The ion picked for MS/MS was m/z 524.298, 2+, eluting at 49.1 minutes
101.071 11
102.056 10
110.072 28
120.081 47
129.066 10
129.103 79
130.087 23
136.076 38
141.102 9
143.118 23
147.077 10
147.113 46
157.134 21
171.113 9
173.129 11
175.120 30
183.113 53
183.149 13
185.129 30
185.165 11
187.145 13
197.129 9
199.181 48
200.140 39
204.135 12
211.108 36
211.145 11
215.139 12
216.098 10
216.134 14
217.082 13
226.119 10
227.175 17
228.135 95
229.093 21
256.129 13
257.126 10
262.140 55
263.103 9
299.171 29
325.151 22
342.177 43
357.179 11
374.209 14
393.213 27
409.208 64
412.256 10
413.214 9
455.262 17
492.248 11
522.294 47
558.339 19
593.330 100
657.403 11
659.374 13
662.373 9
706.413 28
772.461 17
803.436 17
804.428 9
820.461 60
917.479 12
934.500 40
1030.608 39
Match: LNNAILFDK [confident, 99%]
Modifications: none; Molecular formula: C48H78N12O14; Explained intensity: 58%; Neutral mass: 1046.581 Da
Peaks accounted for:
F immonium: 120.081
y1-H2O: 129.103
y1-NH3: 130.087
y1: 147.113
int. AI-CO: 157.134
int. AI: 185.129
int. IL-CO: 199.181
a2: 200.140
b2-NH3: 211.108
int. IL: 227.175
b2: 228.135
int. NN: 229.093
y2: 262.140
int. FD: 263.103
int. NAI: 299.171
b3-NH3: 325.151
b3: 342.177
y3: 409.208
int. NAIL: 412.256
b4: 413.214
y4: 522.294
y6: 706.413
y7-NH3: 803.436
y7: 820.461
y8-NH3: 917.479
y8: 934.500

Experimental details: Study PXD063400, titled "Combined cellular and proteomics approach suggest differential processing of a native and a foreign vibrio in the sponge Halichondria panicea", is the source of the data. Experimental condition: organism: Halichondria panicea; material: dissociated sponge cells. The sample was digested using trypsin. The peptide ions were fragmented by HCD; the mass spectrometer was Q Exactive Plus.